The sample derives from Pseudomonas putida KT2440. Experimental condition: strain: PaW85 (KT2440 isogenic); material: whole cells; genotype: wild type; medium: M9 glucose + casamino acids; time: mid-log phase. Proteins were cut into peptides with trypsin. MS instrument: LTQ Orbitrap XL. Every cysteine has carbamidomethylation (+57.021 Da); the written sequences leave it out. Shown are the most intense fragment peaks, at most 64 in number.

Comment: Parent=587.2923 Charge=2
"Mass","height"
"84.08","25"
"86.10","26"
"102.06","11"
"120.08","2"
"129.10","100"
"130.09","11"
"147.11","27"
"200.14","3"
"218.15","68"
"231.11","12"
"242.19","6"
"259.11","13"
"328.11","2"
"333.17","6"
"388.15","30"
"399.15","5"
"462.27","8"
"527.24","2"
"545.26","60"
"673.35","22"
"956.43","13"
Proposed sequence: (pyro)-QFELKPDDAK
Conf.: confident, 99%
Modifications: cyclisation to pyroglutamate on the N-terminus
Molecular formula: C53H80N12O18
Error: -1.1 ppm
Share of listed intensity explained: 98%
Bond coverage: 7 of 9
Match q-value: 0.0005
Species: Pseudomonas putida
Order taken from the database: Q1-F2, P6-D7
What each peak is: 129.10 y1-H2O, 218.15 y2, 545.26 y5, 388.15 b3, 147.11 y1, 86.10 Imm-L/I, 84.08 Imm-K-NH3, 673.35 y6, 956.43 b8, 259.11 b2, 231.11 a2, 102.06 Imm-E, 130.09 y1-NH3, 242.19 LK internal, 333.17 y3, 399.15 PDDA internal, 200.14 y2-H2O, 527.24 y5-H2O, 120.08 Imm-F, 328.11 PDD internal